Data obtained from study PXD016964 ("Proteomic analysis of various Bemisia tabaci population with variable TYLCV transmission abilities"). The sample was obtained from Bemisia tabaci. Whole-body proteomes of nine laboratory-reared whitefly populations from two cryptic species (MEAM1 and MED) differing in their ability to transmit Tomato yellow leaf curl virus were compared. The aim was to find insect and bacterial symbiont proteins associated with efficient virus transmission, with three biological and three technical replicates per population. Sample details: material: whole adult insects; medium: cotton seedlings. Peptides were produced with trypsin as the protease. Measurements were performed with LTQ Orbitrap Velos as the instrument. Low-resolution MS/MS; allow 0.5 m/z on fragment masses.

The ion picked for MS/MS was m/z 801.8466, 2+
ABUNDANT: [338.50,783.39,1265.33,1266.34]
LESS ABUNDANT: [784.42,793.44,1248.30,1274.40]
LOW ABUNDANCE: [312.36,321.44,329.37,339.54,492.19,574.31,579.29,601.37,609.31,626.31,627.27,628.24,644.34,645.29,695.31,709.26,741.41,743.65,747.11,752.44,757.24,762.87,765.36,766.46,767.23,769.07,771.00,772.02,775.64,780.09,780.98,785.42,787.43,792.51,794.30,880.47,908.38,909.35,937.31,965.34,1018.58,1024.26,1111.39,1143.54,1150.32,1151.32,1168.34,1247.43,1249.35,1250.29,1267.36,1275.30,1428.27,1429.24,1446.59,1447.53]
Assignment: RGDYSSQNGGQDYR
Reliability: 99%
Other contenders: n/a
Mods: none
Chemical formula: C64H95N23O26
Theoretical neutral mass: 1601.6819 Da
Mass error: -2.0 ppm
Intensity explained: 53%
Bond coverage: 6 of 13
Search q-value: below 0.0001
Protein: RNA helicase (BEMITA_LOCUS6294, A0A9P0A9V0)
Protein's organism: Bemisia tabaci
Measured neutral mass: 1601.679 Da
Fragment annotation:
b3 329.37
y2 338.50
b4 492.19
y6 695.31
b8 908.38
b8 isotope 909.35
y10 1111.39
b11 1150.32
b11 isotope 1151.32
b12-H2O 1247.43
b12-NH3 1248.30
b12-NH3 isotope 1249.35
b12 1265.33
b12 isotope 1266.34
y11 1274.40
y11 isotope 1275.30
y13 1446.59